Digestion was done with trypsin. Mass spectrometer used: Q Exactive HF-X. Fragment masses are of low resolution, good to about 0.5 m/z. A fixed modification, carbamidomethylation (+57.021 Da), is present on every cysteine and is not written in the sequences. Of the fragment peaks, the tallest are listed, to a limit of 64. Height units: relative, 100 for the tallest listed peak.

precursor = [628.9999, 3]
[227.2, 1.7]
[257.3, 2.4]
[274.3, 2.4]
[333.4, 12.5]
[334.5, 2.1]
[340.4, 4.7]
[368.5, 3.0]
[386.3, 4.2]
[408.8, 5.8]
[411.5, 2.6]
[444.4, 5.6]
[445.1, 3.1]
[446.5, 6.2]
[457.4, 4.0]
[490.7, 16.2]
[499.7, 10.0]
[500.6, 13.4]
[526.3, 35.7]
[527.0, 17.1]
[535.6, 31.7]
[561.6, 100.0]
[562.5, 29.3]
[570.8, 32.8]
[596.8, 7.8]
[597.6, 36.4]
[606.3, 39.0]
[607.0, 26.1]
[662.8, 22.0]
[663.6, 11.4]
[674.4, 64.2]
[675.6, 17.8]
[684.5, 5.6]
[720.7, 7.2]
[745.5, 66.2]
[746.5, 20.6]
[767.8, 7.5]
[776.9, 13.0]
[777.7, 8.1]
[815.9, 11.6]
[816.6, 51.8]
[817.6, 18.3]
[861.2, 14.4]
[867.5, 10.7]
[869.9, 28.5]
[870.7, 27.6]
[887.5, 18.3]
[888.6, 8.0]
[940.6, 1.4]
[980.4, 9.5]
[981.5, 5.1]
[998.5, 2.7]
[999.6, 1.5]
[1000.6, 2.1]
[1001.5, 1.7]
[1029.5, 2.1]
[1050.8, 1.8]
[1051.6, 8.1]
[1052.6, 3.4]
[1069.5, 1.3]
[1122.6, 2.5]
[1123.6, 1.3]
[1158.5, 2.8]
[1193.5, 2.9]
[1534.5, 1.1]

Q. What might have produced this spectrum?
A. EAGKWSPELAAALDLWK
Confidence: 0.99

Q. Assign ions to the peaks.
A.
333.4  y(2)
386.3  b(4)
408.8  y(7)²⁺
444.4  y(8)²⁺
446.5  y(3)
490.7  b(9)-H2O²⁺
499.7  b(9)²⁺
526.3  b(10)-H2O²⁺
535.6  b(10)²⁺
561.6  y(4)
562.5  y(4) 13C
570.8  b(11)²⁺
597.6  b(12)-H2O²⁺
606.3  b(12)²⁺
662.8  b(13)²⁺
674.4  y(5)
675.6  y(5) 13C
720.7  b(14)²⁺
745.5  y(6)
746.5  y(6) 13C
776.9  b(15)²⁺
816.6  y(7)
817.6  y(7) 13C
861.2  b(16)-H2O²⁺
867.5  b(8)-H2O
869.9  b(16)²⁺ or y(16)-H2O²⁺
887.5  y(8)
888.6  y(8) 13C
998.5  b(9)
999.6  b(9) 13C
1000.6  y(9)
1051.6  b(10)-H2O
1069.5  b(10)
1122.6  b(11)-H2O

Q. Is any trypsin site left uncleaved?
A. Missed sites: 1, after K4.

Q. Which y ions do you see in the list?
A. y2, y3, y4, y5, y6, y7, y8 and y9.

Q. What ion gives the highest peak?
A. At m/z 561.6 the ion is y(4), which denotes the last 4 residues (DLWK), charge 1+.